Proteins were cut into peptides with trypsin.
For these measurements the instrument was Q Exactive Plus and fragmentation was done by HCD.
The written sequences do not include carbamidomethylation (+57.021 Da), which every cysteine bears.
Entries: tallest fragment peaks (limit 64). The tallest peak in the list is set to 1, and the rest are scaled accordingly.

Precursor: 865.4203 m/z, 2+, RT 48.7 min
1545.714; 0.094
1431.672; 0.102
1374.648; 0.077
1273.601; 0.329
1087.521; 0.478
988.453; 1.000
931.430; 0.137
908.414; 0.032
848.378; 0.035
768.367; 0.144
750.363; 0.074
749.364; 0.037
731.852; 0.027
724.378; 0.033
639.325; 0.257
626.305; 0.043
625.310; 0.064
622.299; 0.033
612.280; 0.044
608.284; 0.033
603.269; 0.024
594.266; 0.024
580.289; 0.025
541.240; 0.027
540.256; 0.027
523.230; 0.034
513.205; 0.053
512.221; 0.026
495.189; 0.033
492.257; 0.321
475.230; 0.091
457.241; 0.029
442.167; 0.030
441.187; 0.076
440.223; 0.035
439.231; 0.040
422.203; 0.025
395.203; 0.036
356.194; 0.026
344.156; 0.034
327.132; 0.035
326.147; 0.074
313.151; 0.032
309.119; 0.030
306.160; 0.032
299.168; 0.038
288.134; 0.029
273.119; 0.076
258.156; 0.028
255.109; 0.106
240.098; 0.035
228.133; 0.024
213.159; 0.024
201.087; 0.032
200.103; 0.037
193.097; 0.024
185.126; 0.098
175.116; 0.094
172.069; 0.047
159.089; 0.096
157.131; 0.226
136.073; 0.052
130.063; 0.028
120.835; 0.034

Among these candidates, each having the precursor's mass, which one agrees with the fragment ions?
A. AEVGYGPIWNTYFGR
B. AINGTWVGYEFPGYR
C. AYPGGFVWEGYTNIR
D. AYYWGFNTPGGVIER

Final answer: B, AINGTWVGYEFPGYR. b and y ions matched to peaks: 3 for A, 16 for B, 1 for C and 1 for D.

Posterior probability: 0.99
Annotation:
988.453 → y8+
1087.521 → y9+
1273.601 → y10+
492.257 → y4+
639.325 → y5+
157.131 → a2+
768.367 → y6+
931.430 → y7+
255.109 → internal NGT-H2O
1431.672 → y12+
185.126 → b2+
159.089 → Imm-W
1545.714 → y13+
175.116 → y1+
475.230 → y4-NH3+
1374.648 → y11+
273.119 → internal NGT
750.363 → y6-H2O+
625.310 → b6-H2O+
136.073 → Imm-Y
439.231 → b5-H2O+
299.168 → b3+
395.203 → y3+
724.378 → b7-H2O+
622.299 → y5-NH3+
457.241 → b5+
288.134 → internal TW
356.194 → b4+
228.133 → internal IN